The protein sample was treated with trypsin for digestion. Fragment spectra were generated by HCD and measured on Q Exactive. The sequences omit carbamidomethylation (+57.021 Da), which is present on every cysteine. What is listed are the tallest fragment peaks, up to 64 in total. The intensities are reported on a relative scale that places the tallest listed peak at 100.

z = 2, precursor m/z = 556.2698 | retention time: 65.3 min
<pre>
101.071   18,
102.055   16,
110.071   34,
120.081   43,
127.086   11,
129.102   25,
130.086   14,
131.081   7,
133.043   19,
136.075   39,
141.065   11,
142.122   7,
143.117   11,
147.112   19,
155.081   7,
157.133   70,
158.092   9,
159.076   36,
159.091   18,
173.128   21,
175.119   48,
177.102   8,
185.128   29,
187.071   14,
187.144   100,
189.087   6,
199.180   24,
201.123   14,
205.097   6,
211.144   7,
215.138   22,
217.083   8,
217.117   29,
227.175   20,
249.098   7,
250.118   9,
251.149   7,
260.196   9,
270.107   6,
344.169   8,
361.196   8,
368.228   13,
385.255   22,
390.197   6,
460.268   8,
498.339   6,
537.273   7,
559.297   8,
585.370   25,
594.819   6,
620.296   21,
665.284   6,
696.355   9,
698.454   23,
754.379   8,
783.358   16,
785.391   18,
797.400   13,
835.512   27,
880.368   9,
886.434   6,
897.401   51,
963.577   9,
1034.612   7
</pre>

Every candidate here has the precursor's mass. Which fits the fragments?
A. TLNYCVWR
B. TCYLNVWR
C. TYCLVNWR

A; TLNYCVWR. Looking at matched b and y ions, we get 7 for A, 3 for B and 2 for C.

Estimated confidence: confident, 99%
Annotated peaks: 133.043 immonium C(cam); 136.075 immonium Y; 158.092 y1-NH3; 159.091 immonium W; 175.119 y1; 187.144 a2; 215.138 b2; 344.169 y2-NH3; 361.196 y2; 460.268 y3; 620.296 y4; 783.358 y5; 880.368 y6-NH3; 897.401 y6